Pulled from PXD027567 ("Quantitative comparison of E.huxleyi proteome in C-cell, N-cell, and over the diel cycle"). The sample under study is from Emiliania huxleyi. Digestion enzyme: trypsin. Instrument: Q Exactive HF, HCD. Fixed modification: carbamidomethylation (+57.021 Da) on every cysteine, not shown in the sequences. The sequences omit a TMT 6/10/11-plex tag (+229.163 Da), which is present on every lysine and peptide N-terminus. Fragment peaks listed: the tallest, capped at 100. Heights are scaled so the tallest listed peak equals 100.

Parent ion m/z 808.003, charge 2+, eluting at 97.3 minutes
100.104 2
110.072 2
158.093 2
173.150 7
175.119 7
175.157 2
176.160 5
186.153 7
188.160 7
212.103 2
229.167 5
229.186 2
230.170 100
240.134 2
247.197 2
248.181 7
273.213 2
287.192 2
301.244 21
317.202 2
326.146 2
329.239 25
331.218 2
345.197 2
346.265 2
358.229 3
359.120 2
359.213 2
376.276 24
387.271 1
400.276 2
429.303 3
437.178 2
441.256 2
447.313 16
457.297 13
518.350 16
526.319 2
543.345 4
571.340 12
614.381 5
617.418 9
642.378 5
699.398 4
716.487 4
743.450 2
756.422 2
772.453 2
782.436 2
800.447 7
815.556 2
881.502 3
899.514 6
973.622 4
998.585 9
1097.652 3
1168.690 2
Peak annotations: {"intact tag": 230.170, "b1": 329.239, "y1": 376.276, "a1": 301.244, "y2": 447.313, "y3": 518.350, "b2": 457.297, "b3": 571.340, "y4": 617.418, "b8": 998.585, "b6": 800.447, "b7": 899.514, "b4": 642.378, "a4": 614.381, "a3": 543.345, "b5": 699.398, "y8": 973.622, "y5": 716.487, "a2": 429.303, "b9": 1097.652, "b7-H2O": 881.502, "b6-H2O": 782.436, "y6": 815.556, "b10": 1168.690, "a6": 772.453}
Likeliest peptide: VQNAGTVVVAAK, 0.99
Formula: C66[13C]8H129N17[15N]2O20
Calculated monoisotopic mass: 1613.9870 Da
Share of listed intensity explained: 77%
Precursor neutral mass: 1613.991 Da